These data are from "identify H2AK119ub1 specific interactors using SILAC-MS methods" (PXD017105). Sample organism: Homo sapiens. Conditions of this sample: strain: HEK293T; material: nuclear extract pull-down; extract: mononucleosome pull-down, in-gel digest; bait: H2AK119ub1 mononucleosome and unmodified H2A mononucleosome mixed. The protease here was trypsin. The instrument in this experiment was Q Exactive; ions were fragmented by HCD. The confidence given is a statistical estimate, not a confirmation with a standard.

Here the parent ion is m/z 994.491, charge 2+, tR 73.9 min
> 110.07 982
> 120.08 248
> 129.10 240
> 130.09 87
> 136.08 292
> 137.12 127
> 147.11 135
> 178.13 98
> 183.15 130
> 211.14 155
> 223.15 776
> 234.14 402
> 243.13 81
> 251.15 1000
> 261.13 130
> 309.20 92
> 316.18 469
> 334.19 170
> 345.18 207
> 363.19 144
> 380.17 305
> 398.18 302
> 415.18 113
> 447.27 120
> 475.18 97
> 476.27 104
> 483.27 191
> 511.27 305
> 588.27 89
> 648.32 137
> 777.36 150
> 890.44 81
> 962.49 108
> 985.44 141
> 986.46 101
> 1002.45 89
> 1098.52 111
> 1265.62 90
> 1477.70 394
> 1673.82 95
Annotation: b2 (251.15), imm H (110.07), a2 (223.15), y2 (234.14), y12 (1477.70), b4 (511.27), b3-18 (380.17), b3 (398.18), imm F (120.08), y1-18 (129.10), y3-18 (345.18), a4 (483.27), b3-64 (334.19), internal LP (211.14), y6 (777.36), y3 (363.19), b8 (985.44), y5 (648.32), y1 (147.11), internal LM(+15.99) (261.13), internal LP-28 (183.15), b4-64 (447.27), internal LED(+57.02) (415.18), b9 (1098.52), prec-64(2+) (962.49), y4 (476.27), internal PDFD (475.18), y14-64 (1673.82), y10 (1265.62), y1-17 (130.09), internal LE (243.13), y7 (890.44)
Potential peptides: {"HLM(+15.99)LPDFDLLED(+57.02)IESK": "good"}
Molecular formula: C88H138N20O30S | Matched intensity: 85% | Backbone bonds with an ion: 12 of 15 | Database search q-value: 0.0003 | Source protein: X-ray repair cross-complementing protein 5 (XRCC5, P13010) | Location: 82-97 | Organism: Homo sapiens | Observed mass: 1986.967 Da | Residues whose order the peaks leave open: H1-L2, P5-D6, F7-D8